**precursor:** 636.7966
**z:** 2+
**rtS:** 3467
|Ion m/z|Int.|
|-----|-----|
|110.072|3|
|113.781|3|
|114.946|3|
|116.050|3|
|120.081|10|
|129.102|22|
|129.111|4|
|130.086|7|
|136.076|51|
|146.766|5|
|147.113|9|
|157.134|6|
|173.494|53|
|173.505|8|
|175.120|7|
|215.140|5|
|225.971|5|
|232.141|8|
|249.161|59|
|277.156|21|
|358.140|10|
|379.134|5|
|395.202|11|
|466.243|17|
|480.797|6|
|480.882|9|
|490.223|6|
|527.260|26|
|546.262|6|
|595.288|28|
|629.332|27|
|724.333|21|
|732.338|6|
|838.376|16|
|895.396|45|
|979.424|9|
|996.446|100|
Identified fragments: {"y9": 996.446, "a2": 249.161, "immonium Y": 136.076, "y8": 895.396, "y5": 595.288, "y6": 724.333, "b2": 277.156, "y4": 466.243, "y7": 838.376, "y3": 395.202, "y9-17": 979.424, "y2": 232.141, "y1": 175.120, "y10-18^2": 546.262, "int. LT": 215.140}
Peptide matches:
1. YLTGNEEAYGR [confident, 99%]
Calculated monoisotopic mass: 1271.5782 Da
Precursor mass error: +0.3 ppm
Matched intensity: 63%
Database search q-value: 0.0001
Protein: Protein FAM171B (FAM171B, Q6P995)
Taxon: Homo sapiens
Residues the ladder does not order: Y1-L2

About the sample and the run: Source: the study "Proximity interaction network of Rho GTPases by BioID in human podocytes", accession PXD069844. Sample source (organism): Homo sapiens. BioID proximity labelling in immortalized human podocytes with BirA-tagged RhoA, Rac1 and Cdc42 baits. Baits cover wild-type, nucleotide-free and constitutively active forms to map interactors of each nucleotide state. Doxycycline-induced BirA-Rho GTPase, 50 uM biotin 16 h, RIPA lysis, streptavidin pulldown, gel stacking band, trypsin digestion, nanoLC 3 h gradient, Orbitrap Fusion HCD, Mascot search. Proteins were digested with trypsin. Data acquired on Orbitrap Fusion.